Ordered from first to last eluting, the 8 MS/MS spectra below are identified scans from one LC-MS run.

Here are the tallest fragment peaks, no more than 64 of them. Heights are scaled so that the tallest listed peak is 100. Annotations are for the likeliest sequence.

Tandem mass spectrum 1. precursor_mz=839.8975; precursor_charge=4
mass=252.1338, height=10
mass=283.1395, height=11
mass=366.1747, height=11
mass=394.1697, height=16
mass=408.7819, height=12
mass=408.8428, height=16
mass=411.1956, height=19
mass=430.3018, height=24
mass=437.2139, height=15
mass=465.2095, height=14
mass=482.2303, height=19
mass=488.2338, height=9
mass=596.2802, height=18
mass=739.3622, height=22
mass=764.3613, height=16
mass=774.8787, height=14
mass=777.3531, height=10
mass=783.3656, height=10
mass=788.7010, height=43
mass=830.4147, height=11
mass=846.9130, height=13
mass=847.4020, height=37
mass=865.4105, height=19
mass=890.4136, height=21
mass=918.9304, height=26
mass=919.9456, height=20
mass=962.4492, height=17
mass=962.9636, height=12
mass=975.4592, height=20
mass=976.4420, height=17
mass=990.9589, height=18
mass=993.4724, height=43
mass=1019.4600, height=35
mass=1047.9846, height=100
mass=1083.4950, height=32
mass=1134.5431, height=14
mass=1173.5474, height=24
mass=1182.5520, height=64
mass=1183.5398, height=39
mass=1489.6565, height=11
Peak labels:
m/z 1047.9846: y24 2+
m/z 1182.5520: y27 2+
m/z 788.7010: y27 3+
m/z 993.4724: b12
m/z 847.4020: b11-H2O
m/z 1019.4600: y23 2+
m/z 1083.4950: y25 2+
m/z 918.9304: y20 2+
m/z 1173.5474: b14-H2O
m/z 739.3622: y15 2+
m/z 890.4136: y19 2+
m/z 975.4592: b12-H2O
m/z 411.1956: b5
m/z 865.4105: b11
m/z 482.2303: b6
m/z 596.2802: b8
m/z 990.9589: y22 2+
m/z 976.4420: b12-NH3
m/z 962.4492: y21 2+
m/z 394.1697: b5-NH3
m/z 764.3613: b10
m/z 465.2095: b6-NH3
m/z 774.8787: y16 2+
m/z 846.9130: y18 2+
m/z 283.1395: int. PNA
Best hit: AGPNAAGGPATQPTAGGGSGSGSASGSASSGERPKEASK
Probability correct: 90%

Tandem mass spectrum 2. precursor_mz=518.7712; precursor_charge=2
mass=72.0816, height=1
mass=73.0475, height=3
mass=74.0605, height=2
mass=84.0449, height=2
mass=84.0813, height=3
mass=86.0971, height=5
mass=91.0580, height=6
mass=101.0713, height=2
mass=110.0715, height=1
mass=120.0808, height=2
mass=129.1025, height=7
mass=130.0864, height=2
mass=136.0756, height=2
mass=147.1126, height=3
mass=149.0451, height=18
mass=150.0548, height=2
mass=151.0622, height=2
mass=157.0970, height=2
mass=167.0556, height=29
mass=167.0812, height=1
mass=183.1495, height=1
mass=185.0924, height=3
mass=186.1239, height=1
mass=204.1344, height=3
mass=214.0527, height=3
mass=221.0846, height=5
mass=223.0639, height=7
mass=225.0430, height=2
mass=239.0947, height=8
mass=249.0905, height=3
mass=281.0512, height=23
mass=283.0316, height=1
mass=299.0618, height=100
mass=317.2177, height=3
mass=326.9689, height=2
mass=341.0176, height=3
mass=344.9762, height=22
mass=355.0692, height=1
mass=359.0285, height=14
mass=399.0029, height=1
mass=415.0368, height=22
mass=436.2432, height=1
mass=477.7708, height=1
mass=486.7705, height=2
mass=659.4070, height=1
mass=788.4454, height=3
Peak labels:
m/z 129.1025: y1-H2O
m/z 86.0971: Imm-L/I
m/z 84.0813: Imm-K-NH3
m/z 317.2177: y3
m/z 204.1344: y2
m/z 788.4454: y7
m/z 185.0924: b2-CH4SO
m/z 147.1126: y1
m/z 249.0905: b2
m/z 486.7705: precursor-CH4SO 2+
m/z 84.0449: Imm-E-H2O
m/z 74.0605: a1
m/z 101.0713: Imm-Q
m/z 130.0864: y1-NH3
m/z 659.4070: y6
m/z 186.1239: y2-H2O
Best hit: TM(+15.99)ETLQLGK
Probability correct: 90%

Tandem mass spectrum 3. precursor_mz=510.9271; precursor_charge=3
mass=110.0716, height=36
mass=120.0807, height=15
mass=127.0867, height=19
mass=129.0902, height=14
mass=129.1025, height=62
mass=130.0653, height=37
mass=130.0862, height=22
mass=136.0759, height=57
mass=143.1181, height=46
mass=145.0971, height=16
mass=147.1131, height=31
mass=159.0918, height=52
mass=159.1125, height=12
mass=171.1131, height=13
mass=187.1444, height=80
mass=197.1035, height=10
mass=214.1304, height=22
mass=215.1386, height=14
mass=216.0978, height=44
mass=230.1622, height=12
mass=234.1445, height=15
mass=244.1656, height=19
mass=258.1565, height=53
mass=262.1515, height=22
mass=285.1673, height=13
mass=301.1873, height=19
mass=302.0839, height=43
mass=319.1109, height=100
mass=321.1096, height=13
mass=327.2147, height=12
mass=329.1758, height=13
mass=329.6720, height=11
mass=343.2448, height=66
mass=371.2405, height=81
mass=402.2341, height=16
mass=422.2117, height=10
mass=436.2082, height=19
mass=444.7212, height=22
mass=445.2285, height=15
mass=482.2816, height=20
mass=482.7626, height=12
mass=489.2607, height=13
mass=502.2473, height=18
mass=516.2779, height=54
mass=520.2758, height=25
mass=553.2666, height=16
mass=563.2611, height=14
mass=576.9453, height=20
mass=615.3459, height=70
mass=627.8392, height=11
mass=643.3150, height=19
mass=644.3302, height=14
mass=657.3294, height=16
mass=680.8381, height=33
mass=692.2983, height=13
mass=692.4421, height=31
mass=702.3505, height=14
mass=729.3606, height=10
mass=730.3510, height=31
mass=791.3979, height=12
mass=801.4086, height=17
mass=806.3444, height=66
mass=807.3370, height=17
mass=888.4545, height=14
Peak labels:
m/z 615.3459: y6
m/z 129.1025: y1-H2O
m/z 516.2779: y5
m/z 159.0918: Imm-W
m/z 143.1181: a2
m/z 680.8381: y12 2+
m/z 730.3510: b7
m/z 147.1131: y1
m/z 130.0862: y1-NH3
m/z 244.1656: y2
m/z 643.3150: b6
m/z 301.1873: y3
m/z 402.2341: y4
m/z 888.4545: y8
m/z 702.3505: a7
m/z 171.1131: b2
Best hit: GLDRSNSWVNTGPK
Probability correct: 99%

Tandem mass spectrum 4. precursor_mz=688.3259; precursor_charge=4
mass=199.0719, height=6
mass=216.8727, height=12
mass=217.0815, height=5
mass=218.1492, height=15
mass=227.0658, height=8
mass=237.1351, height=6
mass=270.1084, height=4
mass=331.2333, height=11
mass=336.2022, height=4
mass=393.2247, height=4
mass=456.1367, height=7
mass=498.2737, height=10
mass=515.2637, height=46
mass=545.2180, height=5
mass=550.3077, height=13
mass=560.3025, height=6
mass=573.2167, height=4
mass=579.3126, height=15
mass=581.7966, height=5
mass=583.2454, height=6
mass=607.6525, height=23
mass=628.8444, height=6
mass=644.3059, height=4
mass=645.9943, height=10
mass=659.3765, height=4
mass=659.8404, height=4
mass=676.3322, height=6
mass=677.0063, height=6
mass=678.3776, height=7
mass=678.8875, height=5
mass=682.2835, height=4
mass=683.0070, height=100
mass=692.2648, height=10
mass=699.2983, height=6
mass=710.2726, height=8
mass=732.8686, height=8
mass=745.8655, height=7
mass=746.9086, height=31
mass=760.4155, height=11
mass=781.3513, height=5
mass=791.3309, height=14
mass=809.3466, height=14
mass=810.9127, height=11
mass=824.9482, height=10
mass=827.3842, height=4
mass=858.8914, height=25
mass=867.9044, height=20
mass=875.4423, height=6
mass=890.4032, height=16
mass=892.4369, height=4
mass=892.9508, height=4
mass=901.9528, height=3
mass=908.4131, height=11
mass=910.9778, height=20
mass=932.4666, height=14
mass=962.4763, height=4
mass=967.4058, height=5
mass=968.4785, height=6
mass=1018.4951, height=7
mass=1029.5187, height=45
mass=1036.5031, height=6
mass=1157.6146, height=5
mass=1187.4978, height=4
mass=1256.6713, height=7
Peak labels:
m/z 218.1492: y2
m/z 810.9127: y15 2+
m/z 732.8686: y13 2+
m/z 676.3322: y12 2+
m/z 583.2454: b5
m/z 967.4058: b9
m/z 781.3513: b7
m/z 962.4763: y9
m/z 892.4369: y16 2+
m/z 1187.4978: b11
Best hit: HTEQSPTDAYGVINFQGGSHSYRAK
Probability correct: 90%

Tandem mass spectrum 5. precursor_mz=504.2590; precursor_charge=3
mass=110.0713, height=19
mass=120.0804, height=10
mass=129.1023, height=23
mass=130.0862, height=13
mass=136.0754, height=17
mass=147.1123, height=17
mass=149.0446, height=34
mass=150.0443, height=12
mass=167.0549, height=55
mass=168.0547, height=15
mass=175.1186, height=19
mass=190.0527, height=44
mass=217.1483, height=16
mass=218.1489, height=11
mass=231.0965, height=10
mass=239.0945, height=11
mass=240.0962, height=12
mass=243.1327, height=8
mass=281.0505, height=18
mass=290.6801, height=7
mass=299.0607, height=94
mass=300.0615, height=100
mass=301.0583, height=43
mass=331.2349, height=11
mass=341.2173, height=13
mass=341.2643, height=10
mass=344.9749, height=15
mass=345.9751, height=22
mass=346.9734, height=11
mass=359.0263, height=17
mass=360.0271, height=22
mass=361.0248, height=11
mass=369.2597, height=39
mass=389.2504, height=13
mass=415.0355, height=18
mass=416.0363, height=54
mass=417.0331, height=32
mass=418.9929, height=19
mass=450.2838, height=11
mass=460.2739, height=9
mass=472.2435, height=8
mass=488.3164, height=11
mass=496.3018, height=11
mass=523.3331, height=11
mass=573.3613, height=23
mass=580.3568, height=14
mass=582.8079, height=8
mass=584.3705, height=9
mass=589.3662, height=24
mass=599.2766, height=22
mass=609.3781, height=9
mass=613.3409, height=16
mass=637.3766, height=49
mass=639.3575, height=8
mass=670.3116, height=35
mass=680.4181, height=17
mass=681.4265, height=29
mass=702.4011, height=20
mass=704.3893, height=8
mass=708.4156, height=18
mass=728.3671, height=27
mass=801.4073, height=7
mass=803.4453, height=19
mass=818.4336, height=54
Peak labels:
m/z 670.3116: b6
m/z 728.3671: y5
m/z 599.2766: b5
m/z 175.1186: y1
m/z 136.0754: Imm-Y
m/z 613.3409: y4
m/z 450.2838: y3
m/z 120.0804: Imm-F
Best hit: TRPEDAIDYFKR
Probability correct: 90%

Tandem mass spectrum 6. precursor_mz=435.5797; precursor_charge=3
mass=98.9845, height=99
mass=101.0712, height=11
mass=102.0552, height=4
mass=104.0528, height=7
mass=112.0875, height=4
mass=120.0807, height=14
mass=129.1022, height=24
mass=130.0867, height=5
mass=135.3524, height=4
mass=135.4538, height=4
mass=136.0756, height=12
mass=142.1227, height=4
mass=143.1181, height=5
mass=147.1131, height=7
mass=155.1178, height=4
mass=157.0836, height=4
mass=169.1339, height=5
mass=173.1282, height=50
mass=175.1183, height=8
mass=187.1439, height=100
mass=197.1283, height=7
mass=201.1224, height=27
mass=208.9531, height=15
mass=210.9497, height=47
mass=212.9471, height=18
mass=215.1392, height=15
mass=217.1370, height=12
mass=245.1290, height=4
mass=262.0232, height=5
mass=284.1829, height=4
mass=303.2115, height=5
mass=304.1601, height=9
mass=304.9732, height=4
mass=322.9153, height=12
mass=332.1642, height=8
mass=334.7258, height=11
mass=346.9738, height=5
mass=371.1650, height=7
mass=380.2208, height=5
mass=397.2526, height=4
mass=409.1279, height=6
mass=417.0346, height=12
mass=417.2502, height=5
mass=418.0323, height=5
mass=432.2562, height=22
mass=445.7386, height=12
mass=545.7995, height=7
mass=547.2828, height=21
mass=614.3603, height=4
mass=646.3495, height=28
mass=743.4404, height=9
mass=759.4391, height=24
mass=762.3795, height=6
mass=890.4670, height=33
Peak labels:
m/z 187.1439: a2
m/z 890.4670: y7
m/z 646.3495: y5
m/z 759.4391: y6
m/z 129.1022: y1-H2O
m/z 432.2562: y3
m/z 547.2828: y4
m/z 215.1392: b2
m/z 445.7386: y7 2+
m/z 332.1642: int. TVM
m/z 197.1283: b2-H2O
m/z 147.1131: y1
m/z 545.7995: y9 2+
m/z 104.0528: Imm-M
m/z 303.2115: y2
m/z 130.0867: y1-NH3
m/z 380.2208: y6 2+
m/z 102.0552: Imm-E
m/z 112.0875: Imm-R-NH3
Best hit: TLTVMLVDERK
Probability correct: 99%

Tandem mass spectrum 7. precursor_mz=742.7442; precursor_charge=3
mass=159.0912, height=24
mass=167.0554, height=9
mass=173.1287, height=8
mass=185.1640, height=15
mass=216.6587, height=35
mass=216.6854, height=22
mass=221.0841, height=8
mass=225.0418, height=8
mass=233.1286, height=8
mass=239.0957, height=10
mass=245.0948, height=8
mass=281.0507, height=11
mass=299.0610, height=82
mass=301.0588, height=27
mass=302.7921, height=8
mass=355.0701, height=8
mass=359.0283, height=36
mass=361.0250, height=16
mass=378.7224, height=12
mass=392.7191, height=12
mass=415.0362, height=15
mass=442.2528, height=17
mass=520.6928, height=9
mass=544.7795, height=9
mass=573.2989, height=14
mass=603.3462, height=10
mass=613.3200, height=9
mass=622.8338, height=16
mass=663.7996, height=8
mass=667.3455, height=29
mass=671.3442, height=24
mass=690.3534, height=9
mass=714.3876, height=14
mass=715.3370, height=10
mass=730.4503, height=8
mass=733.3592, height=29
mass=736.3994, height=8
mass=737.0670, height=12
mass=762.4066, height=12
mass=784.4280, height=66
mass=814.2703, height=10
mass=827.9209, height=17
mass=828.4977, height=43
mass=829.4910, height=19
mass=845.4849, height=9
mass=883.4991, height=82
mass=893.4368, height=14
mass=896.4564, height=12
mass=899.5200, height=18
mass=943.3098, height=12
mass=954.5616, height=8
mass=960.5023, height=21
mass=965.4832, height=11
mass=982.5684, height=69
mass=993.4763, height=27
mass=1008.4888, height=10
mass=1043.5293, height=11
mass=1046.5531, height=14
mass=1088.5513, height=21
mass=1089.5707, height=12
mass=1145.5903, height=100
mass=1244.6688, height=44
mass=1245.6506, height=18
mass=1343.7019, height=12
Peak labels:
m/z 1145.5903: y11
m/z 883.4991: b8
m/z 982.5684: b9
m/z 784.4280: b7
m/z 1244.6688: y12
m/z 671.3442: b6
m/z 1088.5513: y10
m/z 960.5023: y8
m/z 442.2528: b8 2+
m/z 622.8338: y12 2+
m/z 573.2989: y11 2+
m/z 737.0670: precursor-NH3 3+
m/z 392.7191: b7 2+
m/z 845.4849: y7
m/z 544.7795: y10 2+
m/z 730.4503: y6
Best hit: IRAENSLVVVGGADDNLRISK
Probability correct: 90%

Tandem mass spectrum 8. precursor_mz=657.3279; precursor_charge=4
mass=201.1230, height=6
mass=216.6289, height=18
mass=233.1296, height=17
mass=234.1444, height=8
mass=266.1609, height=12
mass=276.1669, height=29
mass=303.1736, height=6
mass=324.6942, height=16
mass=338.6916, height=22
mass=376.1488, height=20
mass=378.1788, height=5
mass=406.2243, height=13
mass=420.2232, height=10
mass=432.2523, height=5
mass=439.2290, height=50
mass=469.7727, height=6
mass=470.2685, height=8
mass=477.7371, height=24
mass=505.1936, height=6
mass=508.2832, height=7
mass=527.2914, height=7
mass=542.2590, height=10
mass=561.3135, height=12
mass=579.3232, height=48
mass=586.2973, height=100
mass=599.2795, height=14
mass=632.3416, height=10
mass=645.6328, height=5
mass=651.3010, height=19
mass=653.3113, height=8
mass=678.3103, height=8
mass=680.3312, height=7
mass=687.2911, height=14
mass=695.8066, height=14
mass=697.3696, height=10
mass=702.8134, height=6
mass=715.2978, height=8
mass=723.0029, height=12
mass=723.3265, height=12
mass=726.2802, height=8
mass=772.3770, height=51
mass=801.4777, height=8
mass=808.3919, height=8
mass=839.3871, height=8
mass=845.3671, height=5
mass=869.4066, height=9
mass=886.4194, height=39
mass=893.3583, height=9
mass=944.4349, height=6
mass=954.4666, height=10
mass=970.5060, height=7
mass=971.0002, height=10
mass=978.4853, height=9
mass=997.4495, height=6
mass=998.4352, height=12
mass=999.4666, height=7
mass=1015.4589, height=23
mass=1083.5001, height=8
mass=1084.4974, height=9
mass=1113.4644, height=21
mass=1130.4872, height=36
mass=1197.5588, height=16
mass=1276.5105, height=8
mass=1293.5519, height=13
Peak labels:
m/z 723.0029: b18 3+
m/z 234.1444: y2
m/z 801.4777: y7
m/z 726.2802: b6
m/z 508.2832: y13 3+
m/z 469.7727: y8 2+
m/z 702.8134: b12 2+
Best hit: (-17.03)-QSDHQFLHQSNVFHHINNILSK
Probability correct: 90%

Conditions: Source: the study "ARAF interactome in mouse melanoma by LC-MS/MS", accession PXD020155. Source species: Mus musculus. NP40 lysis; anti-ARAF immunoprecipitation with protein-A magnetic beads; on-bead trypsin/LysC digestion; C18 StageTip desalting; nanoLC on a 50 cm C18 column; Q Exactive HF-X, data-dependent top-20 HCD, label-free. The sample: strain: NRAS-mutated mouse melanoma cells; material: cultured melanoma cells; medium: HAM F-12 with 10% fetal bovine serum; extract: anti-ARAF immunoprecipitation, on-bead tryptic digest. The peptides come from proteins digested with trypsin. Instrument = Q Exactive HF-X; fragmentation = HCD.